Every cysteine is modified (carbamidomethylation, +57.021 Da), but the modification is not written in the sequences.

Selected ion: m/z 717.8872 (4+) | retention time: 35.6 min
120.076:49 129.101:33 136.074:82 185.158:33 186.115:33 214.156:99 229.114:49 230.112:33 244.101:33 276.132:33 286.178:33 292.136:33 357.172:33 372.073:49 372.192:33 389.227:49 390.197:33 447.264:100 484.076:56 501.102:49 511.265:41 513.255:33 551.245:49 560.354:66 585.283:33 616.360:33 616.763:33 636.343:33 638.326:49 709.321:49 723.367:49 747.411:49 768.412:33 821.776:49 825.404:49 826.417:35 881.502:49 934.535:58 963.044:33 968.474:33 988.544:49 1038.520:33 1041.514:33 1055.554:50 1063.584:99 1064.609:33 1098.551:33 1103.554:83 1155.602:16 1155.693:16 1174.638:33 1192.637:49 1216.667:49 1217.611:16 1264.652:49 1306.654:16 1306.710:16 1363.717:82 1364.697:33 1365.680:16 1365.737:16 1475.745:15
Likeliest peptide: QIFQIAAEHAPSIVFIDEIDAIGSKR [fairly high]
PTMs: none
Calculated mass: 2867.5181 Da
Error: +0.5 ppm
Share of listed intensity explained: 26%
Bond coverage: 7 of 25
Observed mass: 2867.520 Da
Peak annotations:
- a2, 214.156
- b3-NH3, 372.192
- y4, 447.264
- b9-NH3^2, 511.265
- y5, 560.354
- b12-H2O^2, 638.326
- y9, 988.544
- b9, 1038.520
- y10, 1103.554
- y11, 1216.667
- y12, 1363.717

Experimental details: The sample: organism: Schwanniomyces etchellsii; strain: CECT 11406; material: yeast cells. Enzyme: trypsin. The instrument in this experiment was TripleTOF 6600+.